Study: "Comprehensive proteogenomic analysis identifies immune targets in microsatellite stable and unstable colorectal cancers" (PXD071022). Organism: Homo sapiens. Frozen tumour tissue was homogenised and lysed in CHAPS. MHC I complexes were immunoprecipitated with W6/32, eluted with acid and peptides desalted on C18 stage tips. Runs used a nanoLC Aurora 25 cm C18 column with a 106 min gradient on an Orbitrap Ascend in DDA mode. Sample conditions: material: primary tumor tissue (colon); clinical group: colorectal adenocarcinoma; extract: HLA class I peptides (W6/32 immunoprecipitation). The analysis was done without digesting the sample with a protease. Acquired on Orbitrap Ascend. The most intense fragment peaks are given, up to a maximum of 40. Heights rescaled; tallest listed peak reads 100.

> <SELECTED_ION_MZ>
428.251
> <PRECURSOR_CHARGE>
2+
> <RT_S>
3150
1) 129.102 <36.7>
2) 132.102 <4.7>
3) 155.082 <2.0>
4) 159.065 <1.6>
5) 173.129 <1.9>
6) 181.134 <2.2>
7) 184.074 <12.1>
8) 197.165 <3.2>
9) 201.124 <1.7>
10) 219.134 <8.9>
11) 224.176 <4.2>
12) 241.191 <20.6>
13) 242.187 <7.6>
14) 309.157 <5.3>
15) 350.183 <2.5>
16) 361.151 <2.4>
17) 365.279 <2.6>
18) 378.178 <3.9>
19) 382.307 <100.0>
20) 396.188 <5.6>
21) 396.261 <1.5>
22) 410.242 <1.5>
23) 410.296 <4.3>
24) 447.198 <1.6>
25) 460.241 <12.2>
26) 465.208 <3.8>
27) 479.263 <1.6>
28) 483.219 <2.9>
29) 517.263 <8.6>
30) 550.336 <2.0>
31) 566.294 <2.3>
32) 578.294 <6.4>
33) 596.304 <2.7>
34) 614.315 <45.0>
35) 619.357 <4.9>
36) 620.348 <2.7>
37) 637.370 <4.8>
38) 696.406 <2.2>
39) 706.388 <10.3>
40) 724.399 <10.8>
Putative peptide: KLPGPGSSL, very high
PTMs: none | Chemical formula: C38H66N10O12 | Matched intensity: 40% | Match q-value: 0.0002 | From protein: Transmembrane protein 131 (TMEM131, Q92545) | Position in protein: 982-990 | Order not fixed by the main ion series: K1-L2, P5-G6
Explained peaks: {"132.102": "y1", "219.134": "y2", "460.241": "y5", "517.263": "y6", "614.315": "y7", "242.187": "b2", "396.261": "b4", "550.336": "b6", "637.370": "b7", "724.399": "b8", "201.124": "y2-H2O", "596.304": "y7-H2O", "224.176": "b2-H2O", "619.357": "b7-H2O", "706.388": "b8-H2O", "696.406": "a8", "309.157": "PGPG internal", "396.188": "PGPGS internal", "483.219": "PGPGSS internal"}